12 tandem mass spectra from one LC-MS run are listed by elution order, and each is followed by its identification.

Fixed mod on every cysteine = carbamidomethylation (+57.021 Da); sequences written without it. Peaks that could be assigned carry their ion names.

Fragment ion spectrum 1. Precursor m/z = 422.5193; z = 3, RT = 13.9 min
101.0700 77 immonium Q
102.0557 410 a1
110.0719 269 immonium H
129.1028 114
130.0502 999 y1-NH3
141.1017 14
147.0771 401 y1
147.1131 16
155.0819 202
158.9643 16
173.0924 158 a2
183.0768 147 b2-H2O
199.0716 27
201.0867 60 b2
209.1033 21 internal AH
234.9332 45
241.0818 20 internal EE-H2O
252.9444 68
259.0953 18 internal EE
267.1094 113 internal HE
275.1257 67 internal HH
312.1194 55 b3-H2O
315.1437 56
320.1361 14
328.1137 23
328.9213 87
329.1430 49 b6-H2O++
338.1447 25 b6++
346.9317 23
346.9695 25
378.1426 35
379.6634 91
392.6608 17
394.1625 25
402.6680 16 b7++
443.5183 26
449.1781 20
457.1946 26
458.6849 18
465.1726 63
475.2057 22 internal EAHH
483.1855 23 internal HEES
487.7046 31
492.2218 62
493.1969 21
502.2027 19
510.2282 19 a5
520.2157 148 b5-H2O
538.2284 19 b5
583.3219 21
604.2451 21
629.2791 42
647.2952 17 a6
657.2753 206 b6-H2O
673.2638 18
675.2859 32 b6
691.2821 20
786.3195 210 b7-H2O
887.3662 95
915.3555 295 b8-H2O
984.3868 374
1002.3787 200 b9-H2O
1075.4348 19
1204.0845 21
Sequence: EAEAHHEESVQ
Chance of being right: 98%
Modified residues: none | Protein match: V-type ATP synthase alpha chain (atpA, A0AA87NS60) | Neutral mass: 1264.536 Da

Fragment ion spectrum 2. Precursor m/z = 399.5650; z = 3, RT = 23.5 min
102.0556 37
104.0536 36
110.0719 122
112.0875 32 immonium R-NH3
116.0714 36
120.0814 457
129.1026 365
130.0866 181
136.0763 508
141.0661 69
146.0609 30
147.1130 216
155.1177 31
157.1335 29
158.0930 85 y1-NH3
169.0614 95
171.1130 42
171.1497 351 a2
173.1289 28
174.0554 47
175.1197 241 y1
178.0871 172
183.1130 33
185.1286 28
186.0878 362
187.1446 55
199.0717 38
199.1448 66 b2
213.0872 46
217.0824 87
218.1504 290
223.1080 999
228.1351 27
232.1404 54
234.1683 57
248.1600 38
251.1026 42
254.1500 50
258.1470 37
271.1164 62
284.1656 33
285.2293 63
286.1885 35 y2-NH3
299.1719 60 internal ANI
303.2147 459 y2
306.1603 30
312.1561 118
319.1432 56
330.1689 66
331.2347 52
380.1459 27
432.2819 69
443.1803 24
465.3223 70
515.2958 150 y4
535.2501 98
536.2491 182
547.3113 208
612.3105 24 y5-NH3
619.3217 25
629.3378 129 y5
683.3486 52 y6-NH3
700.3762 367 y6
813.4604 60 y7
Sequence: VVANIANPDKR
Chance of being right: 99%
Modified residues: none | Protein match: Uncharacterized protein (HMPREF9195_00084, A0AA87TFZ4) | Neutral mass: 1195.673 Da

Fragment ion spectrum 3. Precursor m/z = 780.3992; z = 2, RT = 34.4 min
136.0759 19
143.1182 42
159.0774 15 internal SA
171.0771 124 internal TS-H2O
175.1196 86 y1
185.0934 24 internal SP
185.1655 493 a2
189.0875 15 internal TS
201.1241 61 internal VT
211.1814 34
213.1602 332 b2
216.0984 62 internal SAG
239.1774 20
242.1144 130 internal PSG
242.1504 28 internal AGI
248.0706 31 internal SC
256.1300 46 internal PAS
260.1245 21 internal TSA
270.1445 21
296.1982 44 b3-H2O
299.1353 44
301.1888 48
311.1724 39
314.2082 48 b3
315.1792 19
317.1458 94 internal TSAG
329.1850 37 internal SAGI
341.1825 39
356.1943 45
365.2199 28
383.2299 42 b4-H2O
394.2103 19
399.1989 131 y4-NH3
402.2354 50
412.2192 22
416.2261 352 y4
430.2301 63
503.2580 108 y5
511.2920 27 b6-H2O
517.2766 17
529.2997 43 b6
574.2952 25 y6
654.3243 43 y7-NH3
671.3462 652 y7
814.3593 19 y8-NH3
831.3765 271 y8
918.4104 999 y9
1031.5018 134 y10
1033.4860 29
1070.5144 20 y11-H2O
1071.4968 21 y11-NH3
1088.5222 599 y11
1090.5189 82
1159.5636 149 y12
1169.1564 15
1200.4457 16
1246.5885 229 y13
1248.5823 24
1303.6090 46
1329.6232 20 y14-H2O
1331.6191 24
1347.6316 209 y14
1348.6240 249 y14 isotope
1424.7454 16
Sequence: IVTSAGISCPASPSGR
Chance of being right: 99%
Modified residues: only the fixed ones | Protein match: Uncharacterized protein (HMPREF9195_00962, A0AA87NMW7) | Neutral mass: 1558.784 Da

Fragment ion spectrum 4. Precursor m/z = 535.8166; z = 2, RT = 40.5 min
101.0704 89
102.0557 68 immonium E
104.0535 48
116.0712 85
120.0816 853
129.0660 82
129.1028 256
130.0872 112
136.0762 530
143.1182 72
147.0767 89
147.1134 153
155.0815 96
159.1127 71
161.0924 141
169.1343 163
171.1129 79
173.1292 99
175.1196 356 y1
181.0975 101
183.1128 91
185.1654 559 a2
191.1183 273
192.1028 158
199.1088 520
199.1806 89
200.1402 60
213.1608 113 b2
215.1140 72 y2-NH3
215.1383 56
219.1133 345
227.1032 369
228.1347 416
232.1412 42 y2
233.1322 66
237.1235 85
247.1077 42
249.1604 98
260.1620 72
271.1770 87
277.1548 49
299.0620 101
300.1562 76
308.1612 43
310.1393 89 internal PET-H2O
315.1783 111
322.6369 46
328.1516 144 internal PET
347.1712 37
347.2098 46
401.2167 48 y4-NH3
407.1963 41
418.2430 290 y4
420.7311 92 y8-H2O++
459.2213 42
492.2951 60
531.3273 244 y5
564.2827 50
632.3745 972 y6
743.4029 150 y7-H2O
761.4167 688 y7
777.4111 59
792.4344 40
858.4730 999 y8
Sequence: IVPETLSVGR
Chance of being right: 99%
Modified residues: none | Protein match: UDP-4-keto-6-deoxy-N-acetylglucosamine 4-aminotransferase (HMPREF9195_01689, A0AA87NPG8) | Neutral mass: 1069.619 Da

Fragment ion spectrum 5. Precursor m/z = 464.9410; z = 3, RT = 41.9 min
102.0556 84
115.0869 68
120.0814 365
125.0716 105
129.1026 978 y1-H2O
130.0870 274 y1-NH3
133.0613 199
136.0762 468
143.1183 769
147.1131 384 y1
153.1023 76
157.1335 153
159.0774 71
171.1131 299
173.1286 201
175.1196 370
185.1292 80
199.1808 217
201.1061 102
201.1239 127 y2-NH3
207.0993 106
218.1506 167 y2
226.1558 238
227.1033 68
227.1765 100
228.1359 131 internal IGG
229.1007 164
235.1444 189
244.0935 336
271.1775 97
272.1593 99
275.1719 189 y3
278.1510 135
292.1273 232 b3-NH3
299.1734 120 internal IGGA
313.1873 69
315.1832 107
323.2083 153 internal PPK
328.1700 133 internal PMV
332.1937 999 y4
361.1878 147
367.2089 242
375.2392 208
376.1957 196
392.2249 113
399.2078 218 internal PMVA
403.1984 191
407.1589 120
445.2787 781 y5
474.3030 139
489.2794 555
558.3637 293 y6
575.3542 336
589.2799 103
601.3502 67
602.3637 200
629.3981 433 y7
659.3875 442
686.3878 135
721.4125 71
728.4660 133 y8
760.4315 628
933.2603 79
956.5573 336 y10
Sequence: NPPKPMVAIIGGAK
Chance of being right: 99%
Modified residues: none | Protein match: Phosphoglycerate kinase (pgk, A0AA87NM70) | Neutral mass: 1391.801 Da
Probably mixed in: GITGILSNR (2+, m/z 465.77): 171.11 (b2), 175.12 (y1), 272.16 (b3), 376.20 (y3), 489.28 (y4), 602.36 (y5), 659.39 (y6), 760.43 (y7)

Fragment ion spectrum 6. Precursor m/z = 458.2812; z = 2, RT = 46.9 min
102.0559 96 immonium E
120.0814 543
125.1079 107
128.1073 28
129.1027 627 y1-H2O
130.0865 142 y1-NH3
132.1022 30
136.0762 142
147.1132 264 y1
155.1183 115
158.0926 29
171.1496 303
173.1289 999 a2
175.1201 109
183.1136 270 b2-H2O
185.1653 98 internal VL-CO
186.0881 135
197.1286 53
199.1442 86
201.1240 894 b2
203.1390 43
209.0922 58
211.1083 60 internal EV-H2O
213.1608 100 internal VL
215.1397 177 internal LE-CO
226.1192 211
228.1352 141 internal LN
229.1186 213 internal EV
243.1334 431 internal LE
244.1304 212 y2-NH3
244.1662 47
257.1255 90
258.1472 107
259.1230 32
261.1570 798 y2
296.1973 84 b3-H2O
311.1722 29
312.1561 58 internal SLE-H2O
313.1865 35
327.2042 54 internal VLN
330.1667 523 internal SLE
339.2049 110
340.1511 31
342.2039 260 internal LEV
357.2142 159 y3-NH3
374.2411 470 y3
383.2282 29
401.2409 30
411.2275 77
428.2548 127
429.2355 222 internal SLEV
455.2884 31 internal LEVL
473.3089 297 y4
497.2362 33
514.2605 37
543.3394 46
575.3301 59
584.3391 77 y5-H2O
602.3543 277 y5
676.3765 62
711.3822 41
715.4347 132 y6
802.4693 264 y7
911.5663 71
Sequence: LSLEVLNK
Chance of being right: 99%
Modified residues: none | Protein match: PASTA domain-containing protein (HMPREF9195_02213, A0AA87NNZ9) | Neutral mass: 914.548 Da

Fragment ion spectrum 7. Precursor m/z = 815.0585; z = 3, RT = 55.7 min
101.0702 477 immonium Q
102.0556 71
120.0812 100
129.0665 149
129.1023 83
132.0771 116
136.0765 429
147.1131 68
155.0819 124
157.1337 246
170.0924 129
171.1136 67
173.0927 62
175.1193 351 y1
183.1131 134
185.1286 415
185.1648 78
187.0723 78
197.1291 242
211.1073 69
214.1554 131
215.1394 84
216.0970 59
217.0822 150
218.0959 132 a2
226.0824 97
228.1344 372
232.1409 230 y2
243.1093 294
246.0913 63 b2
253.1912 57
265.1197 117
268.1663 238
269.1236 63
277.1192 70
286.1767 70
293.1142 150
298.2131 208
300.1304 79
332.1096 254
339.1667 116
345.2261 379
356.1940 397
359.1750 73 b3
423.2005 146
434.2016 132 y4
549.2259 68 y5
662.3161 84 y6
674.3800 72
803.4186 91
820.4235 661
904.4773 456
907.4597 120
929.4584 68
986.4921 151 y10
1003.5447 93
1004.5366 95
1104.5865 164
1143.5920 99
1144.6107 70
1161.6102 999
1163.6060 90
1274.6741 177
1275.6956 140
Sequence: NMIQTDTAINPGNSGGPLLDSDGR
Chance of being right: 90%
Modified residues: none | Protein match: PDZ domain-containing protein (HMPREF9195_00245, A0AA87TH29) | Neutral mass: 2442.154 Da
Probably mixed in: LNQIGTVTETIDAVR (2+, m/z 815.45): 228.13 (b2), 345.23 (y3), 356.19 (b3), 674.38 (y6), 904.48 (y8), 1003.54 (y9), 1104.59 (y10), 1161.61 (y11)

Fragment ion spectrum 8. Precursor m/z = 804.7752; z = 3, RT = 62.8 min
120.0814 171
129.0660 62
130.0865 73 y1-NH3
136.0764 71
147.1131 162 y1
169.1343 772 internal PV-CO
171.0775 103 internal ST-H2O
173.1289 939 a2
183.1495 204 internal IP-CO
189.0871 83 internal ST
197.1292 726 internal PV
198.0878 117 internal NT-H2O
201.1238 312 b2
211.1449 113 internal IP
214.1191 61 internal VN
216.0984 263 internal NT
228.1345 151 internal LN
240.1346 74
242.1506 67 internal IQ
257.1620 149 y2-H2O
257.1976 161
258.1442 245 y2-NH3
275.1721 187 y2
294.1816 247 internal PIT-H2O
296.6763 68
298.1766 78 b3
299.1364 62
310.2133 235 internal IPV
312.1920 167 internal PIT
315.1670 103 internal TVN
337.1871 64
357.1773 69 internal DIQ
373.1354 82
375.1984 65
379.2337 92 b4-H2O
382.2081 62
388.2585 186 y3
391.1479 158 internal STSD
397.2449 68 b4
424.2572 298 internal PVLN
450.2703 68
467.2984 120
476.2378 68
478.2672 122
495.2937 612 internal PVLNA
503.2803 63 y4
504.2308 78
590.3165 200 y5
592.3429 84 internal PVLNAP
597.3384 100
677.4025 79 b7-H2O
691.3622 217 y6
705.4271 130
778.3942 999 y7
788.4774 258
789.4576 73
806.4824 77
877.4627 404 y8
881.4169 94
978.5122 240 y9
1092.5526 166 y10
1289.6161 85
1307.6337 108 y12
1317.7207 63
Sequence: SIPVLNAPITVNTNTVSTSDIQK
Chance of being right: 99%
Modified residues: none | Protein match: Phosphate/phosphite/phosphonate ABC transporter, periplasmic binding protein (HMPREF9195_00024, A0AA87TFY4) | Neutral mass: 2411.304 Da

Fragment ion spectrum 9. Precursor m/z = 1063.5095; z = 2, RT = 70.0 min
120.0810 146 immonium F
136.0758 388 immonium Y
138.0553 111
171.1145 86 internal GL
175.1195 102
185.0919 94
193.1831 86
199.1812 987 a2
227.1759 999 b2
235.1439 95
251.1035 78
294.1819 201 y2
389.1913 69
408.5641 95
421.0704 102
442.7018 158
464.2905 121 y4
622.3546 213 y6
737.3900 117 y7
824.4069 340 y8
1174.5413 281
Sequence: IIVYDTTM(ox)DYASDSAGLFK
Chance of being right: 90%
Modified residues: oxidation on M8 | Protein match: ABC transporter substrate-binding protein PnrA-like domain-containing protein (HMPREF9195_01189, A0AA87NRV4) | Neutral mass: 2125.004 Da

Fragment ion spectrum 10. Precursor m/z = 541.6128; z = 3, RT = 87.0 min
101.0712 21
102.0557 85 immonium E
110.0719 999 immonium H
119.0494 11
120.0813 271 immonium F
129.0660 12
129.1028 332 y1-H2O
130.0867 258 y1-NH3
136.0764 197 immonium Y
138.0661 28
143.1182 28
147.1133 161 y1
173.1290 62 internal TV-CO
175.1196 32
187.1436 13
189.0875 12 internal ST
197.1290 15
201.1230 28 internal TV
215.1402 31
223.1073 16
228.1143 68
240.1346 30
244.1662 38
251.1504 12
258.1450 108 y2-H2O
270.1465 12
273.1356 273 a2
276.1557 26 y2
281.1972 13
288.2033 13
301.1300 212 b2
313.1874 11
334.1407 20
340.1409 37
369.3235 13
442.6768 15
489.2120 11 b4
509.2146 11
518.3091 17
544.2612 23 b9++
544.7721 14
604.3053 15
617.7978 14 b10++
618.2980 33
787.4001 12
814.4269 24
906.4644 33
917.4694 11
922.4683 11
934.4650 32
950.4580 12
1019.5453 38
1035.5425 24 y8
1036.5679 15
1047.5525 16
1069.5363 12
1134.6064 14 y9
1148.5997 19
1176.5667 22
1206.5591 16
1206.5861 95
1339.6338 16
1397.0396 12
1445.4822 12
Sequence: HYSTVVDREFLEK
Chance of being right: 99%
Modified residues: none | Protein match: SSD domain-containing protein (HMPREF9195_00401, A0AA87NNA2) | Neutral mass: 1621.817 Da

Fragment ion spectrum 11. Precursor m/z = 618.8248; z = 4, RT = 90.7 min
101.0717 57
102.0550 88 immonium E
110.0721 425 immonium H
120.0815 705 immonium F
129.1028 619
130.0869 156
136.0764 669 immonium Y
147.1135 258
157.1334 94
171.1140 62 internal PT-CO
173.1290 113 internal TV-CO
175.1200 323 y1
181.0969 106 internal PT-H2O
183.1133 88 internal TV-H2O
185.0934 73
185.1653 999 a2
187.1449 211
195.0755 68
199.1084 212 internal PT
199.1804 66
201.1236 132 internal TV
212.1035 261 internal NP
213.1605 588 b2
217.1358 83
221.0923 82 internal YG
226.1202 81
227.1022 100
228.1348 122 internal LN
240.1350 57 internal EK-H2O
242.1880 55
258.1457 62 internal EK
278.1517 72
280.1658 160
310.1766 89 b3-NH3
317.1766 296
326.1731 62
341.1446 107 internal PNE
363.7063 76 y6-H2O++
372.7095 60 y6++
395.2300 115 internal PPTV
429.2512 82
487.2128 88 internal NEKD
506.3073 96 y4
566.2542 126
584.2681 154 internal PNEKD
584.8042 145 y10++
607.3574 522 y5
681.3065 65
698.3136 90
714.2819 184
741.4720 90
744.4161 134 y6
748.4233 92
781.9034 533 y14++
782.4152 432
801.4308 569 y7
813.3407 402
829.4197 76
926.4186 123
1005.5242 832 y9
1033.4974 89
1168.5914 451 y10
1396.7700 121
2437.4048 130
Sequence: VLNPNEKDPPTVYGFGHTALFR
Chance of being right: 90%
Modified residues: none | Protein match: Oxidoreductase (HMPREF9195_00284, A0AA87NU73) | Neutral mass: 2471.270 Da

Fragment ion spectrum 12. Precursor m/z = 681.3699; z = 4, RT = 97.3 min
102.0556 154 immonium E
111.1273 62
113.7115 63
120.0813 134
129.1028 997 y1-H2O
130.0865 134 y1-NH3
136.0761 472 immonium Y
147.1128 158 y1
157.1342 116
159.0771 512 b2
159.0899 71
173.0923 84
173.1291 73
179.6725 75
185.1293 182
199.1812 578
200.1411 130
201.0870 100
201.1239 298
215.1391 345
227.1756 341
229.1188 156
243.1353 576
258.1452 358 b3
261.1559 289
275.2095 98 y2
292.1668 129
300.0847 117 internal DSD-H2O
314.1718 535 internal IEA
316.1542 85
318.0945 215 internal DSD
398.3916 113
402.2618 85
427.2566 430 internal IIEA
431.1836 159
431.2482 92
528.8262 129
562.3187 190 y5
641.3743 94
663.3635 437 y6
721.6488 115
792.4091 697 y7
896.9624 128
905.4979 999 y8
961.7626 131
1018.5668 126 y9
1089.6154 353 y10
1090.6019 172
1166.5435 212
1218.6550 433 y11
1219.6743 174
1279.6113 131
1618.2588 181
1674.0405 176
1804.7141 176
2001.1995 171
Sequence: TGVYKDLADSDLIIEAILETSEAKK
Chance of being right: 90%
Modified residues: none | Protein match: 3-hydroxybutyryl-CoA dehydrogenase (HMPREF9195_00258, A0AA87TFI9) | Neutral mass: 2721.450 Da

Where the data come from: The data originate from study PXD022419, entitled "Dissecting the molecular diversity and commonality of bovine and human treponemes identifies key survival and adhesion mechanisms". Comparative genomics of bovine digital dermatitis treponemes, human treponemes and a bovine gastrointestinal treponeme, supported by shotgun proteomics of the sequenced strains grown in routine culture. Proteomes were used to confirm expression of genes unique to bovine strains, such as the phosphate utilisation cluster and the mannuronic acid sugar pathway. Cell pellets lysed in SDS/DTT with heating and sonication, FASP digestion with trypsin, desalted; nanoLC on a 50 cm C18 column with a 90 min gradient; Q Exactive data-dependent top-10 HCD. Cleaved with trypsin. Note that the instrument was Q Exactive.